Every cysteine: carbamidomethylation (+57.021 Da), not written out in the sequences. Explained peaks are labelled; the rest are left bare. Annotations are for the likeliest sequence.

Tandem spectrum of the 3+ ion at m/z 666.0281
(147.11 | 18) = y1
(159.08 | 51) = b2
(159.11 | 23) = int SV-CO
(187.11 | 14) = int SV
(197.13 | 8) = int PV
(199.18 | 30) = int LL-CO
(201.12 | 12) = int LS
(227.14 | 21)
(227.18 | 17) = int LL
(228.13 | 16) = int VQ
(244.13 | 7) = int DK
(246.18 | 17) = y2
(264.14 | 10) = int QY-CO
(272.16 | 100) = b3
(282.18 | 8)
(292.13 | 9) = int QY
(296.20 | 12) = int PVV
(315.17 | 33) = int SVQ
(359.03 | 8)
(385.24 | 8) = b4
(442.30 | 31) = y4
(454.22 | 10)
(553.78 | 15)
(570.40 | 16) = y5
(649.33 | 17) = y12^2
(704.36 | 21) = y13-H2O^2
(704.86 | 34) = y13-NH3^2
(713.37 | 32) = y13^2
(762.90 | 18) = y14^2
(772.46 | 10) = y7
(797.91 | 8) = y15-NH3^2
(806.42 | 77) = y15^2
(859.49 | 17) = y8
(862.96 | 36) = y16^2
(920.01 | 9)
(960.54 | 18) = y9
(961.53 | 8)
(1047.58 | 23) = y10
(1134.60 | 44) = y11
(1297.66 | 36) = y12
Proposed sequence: SALLSVQYSSTSSDKPVVK
Match confidence: 99%
Chemical formula: C87H146N22O31
Protein: Hepatic and glial cell adhesion molecule (Hepacam, Q640R3)
Residues: 50-68
Species: Mus musculus
Precursor neutral mass: 1995.062 Da

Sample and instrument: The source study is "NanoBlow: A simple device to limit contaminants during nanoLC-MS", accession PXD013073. The analysed material came from Mus musculus. Sample details: material: brain tryptic digest; dose: 100 ng peptide injected. The digestion used trypsin. Fragment spectra were generated by HCD and measured on Q Exactive.